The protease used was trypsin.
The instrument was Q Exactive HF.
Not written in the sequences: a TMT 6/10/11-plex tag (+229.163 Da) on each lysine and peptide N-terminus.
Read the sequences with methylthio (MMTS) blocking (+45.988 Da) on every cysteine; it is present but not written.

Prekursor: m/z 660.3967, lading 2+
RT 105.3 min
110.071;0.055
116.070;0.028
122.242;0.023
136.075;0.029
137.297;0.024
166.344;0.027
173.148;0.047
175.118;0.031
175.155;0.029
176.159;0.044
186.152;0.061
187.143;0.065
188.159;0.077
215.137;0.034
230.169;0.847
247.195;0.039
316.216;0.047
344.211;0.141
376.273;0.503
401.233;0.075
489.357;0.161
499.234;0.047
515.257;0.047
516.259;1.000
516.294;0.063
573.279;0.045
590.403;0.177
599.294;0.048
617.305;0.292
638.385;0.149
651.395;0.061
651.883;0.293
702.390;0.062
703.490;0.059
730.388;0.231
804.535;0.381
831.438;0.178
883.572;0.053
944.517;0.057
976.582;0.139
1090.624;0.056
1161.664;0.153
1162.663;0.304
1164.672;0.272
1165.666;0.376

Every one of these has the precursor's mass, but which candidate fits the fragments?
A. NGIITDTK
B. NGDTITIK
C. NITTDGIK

Option B, NGDTITIK. Matched fragment ions of the b and y series: 5 for A, 13 for B and 6 for C.

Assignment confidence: 99%
Fragment matches:
int TI-CO 187.143
int TI 215.137
cleaved tag 230.169
a1 316.216
b1 344.211
y1 376.273
b2 401.233
y2 489.357
b3-NH3 499.234
b3 516.259
y3 590.403
b4-H2O 599.294
b4 617.305
parent-H2O++ 651.395
parent-NH3++ 651.883
a5 702.390
y4 703.490
b5 730.388
y5 804.535
b6 831.438
b7 944.517
y7 976.582